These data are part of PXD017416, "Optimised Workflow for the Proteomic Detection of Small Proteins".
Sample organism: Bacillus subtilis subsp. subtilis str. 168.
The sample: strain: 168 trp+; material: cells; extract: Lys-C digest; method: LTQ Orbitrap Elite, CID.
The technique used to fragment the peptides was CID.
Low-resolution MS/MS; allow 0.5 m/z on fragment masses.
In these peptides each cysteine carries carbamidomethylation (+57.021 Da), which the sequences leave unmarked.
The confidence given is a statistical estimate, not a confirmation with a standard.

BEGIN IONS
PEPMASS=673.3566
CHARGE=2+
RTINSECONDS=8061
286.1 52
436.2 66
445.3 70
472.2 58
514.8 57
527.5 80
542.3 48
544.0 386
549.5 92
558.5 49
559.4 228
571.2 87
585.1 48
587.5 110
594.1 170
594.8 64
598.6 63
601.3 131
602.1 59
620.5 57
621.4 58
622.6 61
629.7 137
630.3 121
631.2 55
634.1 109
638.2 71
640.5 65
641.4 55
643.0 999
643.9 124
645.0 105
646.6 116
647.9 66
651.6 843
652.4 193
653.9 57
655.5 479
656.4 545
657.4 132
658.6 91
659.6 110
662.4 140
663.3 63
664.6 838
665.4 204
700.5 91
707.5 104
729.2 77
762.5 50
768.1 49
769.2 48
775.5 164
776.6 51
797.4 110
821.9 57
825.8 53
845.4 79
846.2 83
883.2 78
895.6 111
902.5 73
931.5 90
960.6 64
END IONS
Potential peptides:
1. [+43.0058]-TDPDVIILMTGK, probability 0.85
Elemental formula: C58H100N14O20S; Intensity explained: 24%; Cleavages seen: 7 of 11; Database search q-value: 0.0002; Organism: Bacillus subtilis; Residues whose order the peaks leave open: P3-D4, M9-K12
Ion assignments:
- 664.6: p-18^2
- 544.0: y10^2
- 775.5: y7
- 662.4: y6
- 601.3: y11^2
- 797.4: b7
- 549.5: y5
- 571.2: b5
- 436.2: y4
- 663.3: y6 13C
- 472.2: b4
- 776.6: y7 13C